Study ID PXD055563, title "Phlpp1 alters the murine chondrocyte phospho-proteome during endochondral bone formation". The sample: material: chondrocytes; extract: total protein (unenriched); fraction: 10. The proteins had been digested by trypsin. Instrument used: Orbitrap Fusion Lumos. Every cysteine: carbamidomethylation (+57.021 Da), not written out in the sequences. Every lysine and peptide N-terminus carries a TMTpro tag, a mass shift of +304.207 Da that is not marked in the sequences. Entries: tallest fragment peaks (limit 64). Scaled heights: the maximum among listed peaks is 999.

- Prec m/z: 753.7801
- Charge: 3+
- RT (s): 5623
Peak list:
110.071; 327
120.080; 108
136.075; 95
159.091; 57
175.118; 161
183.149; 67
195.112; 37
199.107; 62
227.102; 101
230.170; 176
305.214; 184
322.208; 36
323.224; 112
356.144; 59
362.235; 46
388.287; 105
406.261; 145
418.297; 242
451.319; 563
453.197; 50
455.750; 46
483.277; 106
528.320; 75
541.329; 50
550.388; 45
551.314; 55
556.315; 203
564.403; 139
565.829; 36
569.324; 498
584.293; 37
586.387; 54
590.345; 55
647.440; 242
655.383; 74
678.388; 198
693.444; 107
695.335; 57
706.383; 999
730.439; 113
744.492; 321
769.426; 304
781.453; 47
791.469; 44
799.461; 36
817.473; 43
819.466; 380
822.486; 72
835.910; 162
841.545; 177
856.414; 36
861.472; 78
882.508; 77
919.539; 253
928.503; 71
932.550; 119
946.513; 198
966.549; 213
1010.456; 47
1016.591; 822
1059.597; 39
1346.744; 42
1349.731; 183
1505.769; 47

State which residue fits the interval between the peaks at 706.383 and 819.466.
A gap of 113.083 fits leucine or isoleucine (L/I), residue mass 113.084.

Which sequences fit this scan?
TYHILTPLPPEELK (very high, 99%)

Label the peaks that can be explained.
110.071 Imm-H; 136.075 Imm-Y; 195.112 int(PP); 199.107 int(TP); 227.102 int(PE); 305.214 cleaved tag; 356.144 int(PEE); 406.261 b1; 451.319 y1; 453.197 int(PPEE); 541.329 a2; 551.314 b2-H2O; 564.403 y2; 565.829 b7^2; 569.324 b2; 655.383 y9-H2O^2; 678.388 a3; 693.444 y3; 706.383 b3; 791.469 a4; 819.466 b4; 822.486 y4; 919.539 y5; 932.550 b5; 1016.591 y6